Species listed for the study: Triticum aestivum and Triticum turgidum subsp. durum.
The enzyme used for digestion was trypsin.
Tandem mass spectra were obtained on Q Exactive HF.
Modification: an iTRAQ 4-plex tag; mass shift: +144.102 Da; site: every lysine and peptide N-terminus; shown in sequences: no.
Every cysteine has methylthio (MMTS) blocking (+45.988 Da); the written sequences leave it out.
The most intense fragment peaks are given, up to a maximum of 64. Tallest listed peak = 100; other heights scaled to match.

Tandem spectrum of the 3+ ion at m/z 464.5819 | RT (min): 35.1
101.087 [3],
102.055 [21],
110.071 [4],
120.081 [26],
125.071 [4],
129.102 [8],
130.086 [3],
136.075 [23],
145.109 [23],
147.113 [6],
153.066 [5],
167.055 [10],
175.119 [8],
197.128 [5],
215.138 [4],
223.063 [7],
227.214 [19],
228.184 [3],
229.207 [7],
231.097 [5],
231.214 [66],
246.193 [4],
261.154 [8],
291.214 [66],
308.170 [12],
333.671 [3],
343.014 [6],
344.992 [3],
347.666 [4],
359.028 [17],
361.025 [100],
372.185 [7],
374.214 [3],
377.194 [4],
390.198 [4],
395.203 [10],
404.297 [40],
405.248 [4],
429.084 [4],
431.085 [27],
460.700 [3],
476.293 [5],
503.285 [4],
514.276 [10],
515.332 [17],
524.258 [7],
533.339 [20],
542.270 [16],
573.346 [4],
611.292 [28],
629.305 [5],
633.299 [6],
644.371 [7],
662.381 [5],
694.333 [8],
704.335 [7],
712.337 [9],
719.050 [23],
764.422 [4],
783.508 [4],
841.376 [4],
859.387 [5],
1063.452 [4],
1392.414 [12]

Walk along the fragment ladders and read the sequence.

For precursor m/z 464.5819 and charge 3+: neutral mass 1390.724 Da.

The y ladder begins at 19.018 (water plus a proton) and is read from the C-terminus:
y1 291.214: +272.196 = K(+144.10)
y2 404.297: +113.083 = L/I
y3 533.339: +129.042 = E
y4 662.381: +129.042 = E
Last y ion to whole peptide (MH+): 729.35 = residues left unassigned

We read the b series from the N-terminus, starting from a proton (1.007):
b1 308.170: +307.163 = Y with the terminal +144.10
b2 395.203: +87.033 = S
b3 542.270: +147.067 = F
b4 629.305: +87.035 = S
b6 859.387: +230.082 = a gap, perhaps E + T
Beyond the last b ion, up to the whole peptide (MH+, less water): 514.33 = residues left unassigned

The complement of y 662.381 lies 101.05 from b 629.305: T

So the match is YSFSTEELK, and its mass works out to 1390.722 Da. The ladders do not distinguish L from I.

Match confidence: high
Fragment annotation: 102.055 [immonium E]; 120.081 [immonium F]; 136.075 [immonium Y]; 145.109 [cleaved tag]; 291.214 [y1]; 308.170 [b1]; 377.194 [b2-18]; 395.203 [b2]; 404.297 [y2]; 514.276 [a3]; 515.332 [y3-18]; 524.258 [b3-18]; 533.339 [y3]; 542.270 [b3]; 611.292 [b4-18]; 629.305 [b4]; 644.371 [y4-18]; 662.381 [y4]; 712.337 [b5-18]; 841.376 [b6-18]; 859.387 [b6]